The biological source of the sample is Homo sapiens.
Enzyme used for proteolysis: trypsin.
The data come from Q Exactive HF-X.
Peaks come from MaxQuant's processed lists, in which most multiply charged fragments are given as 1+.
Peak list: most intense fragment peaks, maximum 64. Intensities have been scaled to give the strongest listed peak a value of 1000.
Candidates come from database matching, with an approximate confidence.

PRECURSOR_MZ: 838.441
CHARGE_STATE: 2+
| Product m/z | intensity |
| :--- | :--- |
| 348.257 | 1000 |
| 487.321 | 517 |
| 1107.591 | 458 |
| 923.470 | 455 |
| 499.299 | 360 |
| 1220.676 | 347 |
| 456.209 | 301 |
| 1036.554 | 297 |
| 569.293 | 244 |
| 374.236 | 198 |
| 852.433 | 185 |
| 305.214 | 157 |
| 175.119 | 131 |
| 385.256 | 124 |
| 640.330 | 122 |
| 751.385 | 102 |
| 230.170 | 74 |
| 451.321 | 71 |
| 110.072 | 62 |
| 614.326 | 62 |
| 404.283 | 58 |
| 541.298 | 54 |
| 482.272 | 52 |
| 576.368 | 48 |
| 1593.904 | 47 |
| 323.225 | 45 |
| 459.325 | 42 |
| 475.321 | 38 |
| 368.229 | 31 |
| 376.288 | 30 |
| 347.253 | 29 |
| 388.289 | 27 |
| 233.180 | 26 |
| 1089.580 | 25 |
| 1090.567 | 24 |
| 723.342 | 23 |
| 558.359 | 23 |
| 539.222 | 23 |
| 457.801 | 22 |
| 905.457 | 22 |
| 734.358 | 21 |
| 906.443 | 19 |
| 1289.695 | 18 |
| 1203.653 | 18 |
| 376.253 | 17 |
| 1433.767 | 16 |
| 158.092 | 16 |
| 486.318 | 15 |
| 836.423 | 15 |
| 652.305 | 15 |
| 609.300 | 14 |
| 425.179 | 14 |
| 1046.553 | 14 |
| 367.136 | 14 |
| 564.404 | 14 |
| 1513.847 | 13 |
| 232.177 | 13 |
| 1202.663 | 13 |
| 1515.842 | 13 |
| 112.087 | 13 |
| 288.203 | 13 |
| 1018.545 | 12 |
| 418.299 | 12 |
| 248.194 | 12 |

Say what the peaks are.
Imm-H: 110.072
Imm-R-17: 112.087
y1-17: 158.092
y1: 175.119
y2: 288.203
intact tag: 305.214
int HDN: 367.136
y3-17: 368.229
y3: 385.256
int ATHD: 425.179
b1: 456.209
y4-17: 482.272
y4: 499.299
a2: 541.298
b2: 569.293
y5: 614.326
b3: 640.330
y6-17: 734.358
y6: 751.385
y7: 852.433
y8-18: 905.457
y8-17: 906.443
y8: 923.470
y9-18: 1018.545
y9: 1036.554
y10-18: 1089.580
y10-17: 1090.567
y10: 1107.591
y11-18: 1202.663
y11-17: 1203.653
y11: 1220.676

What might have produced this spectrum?
[+304.2071]-C[+47.9847]LALATHDNPLR [probable]

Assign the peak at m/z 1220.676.
At m/z 1220.676 the ion is y11, which denotes the last 11 residues (LALATHDNPLR), charge 1+.

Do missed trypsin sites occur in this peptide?
No missed sites.

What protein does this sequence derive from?
Sarcoplasmic/endoplasmic reticulum calcium ATPase 2 (ATP2A2, P16615), residues 560 to 571.

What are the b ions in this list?
b1, b2 and b3.